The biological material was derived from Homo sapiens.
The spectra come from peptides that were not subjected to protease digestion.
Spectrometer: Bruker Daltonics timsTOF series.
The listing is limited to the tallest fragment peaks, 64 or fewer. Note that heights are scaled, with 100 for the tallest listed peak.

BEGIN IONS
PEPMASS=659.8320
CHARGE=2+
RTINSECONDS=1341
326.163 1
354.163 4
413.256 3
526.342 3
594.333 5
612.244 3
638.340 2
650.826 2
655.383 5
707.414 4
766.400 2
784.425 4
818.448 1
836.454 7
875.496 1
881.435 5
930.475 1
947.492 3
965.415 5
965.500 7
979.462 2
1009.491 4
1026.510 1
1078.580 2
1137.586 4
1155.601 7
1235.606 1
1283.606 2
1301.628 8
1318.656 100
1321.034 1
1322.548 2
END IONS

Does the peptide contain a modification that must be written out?
Yes, it carries cyclisation to pyroglutamate on the N-terminus.

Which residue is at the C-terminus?
Y = tyrosine.

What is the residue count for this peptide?
The peptide is 10 residues long.

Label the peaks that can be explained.
| m/z | ion |
|---|---|
| 594.333 | y4 |
| 707.414 | y5 |
| 836.454 | y6 |
| 965.500 | y7 |
| 1078.580 | y8 |
| 354.163 | b3 |
| 612.244 | b5 |
| 881.435 | b7 |
| 1009.491 | b8 |
| 1137.586 | b9 |
| 818.448 | y6-H2O |
| 947.492 | y7-H2O |
| 326.163 | a3 |
| 650.826 | precursor-H2O²⁺ |
| 1318.656 | precursor |
| 413.256 | RQK internal |
| 526.342 | IRQK internal |

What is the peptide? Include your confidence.
(-17.03)-QEIEEIRQKY
Confidence: 0.99

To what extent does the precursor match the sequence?
Theoretical m/z = 659.8355, thus error = -5.3 ppm.

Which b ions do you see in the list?
b3, b5, b7, b8 and b9.

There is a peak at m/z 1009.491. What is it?
The annotation at m/z 1009.491 is b8, which stands for the first 8 residues (QEIEEIRQ), charge 1+.

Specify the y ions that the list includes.
y4, y5, y6, y7 and y8.